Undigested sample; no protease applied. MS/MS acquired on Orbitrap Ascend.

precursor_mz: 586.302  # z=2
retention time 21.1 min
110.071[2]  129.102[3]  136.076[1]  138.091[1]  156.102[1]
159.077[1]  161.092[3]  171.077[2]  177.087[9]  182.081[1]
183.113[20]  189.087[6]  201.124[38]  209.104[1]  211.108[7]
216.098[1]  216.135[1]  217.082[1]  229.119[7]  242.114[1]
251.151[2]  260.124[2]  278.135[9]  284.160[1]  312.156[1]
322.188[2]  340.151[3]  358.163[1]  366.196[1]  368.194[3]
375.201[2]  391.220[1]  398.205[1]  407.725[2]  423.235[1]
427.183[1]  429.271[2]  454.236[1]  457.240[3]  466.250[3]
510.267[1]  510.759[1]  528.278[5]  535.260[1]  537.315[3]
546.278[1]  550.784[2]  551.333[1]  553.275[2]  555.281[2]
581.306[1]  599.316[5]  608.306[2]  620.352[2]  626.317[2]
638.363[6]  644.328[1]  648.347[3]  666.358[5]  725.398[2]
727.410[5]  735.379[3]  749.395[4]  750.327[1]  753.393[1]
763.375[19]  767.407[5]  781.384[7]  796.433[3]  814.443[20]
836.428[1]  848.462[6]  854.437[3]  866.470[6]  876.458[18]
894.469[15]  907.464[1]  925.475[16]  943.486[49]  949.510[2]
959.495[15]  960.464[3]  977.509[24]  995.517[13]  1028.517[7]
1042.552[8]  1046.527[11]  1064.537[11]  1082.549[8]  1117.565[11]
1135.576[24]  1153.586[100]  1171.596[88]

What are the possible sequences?
EVESKAHLTSA (confidence 99%)

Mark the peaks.
imm H at 110.071, y2-H2O at 159.077, int. TS-CO at 161.092, int. TS-H2O at 171.077, y2 at 177.087, int. TS at 189.087, a2 at 201.124, int. AH at 209.104, b2-H2O at 211.108, int. SK at 216.135, int. ES at 217.082, b2 at 229.119, int. HL at 251.151, y3-H2O at 260.124, y3 at 278.135, int. AHL at 322.188, b3-H2O at 340.151, b3 at 358.163, y4 at 391.220, y8++ at 407.725, int. AHLT at 423.235, b4-H2O at 427.183, y5-H2O at 510.267, y5 at 528.278, b5-H2O at 555.281, y6-H2O at 581.306, y6 at 599.316, b6-H2O at 626.317, b6 at 644.328, y7 at 727.410, a7 at 753.393, b7-H2O at 763.375, b7 at 781.384, y8-H2O at 796.433, y8 at 814.443, a8 at 866.470, b8-H2O at 876.458, b8 at 894.469, y9-H2O at 925.475, y9 at 943.486, b9-H2O at 977.509, b9 at 995.517, y10 at 1042.552, b10-H2O at 1064.537, b10 at 1082.549, parent at 1171.596

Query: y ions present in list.
y2, y3, y4, y5, y6, y7, y8, y9 and y10.

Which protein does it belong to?
Active breakpoint cluster region-related protein (ABR, Q12979), residues 809 to 819.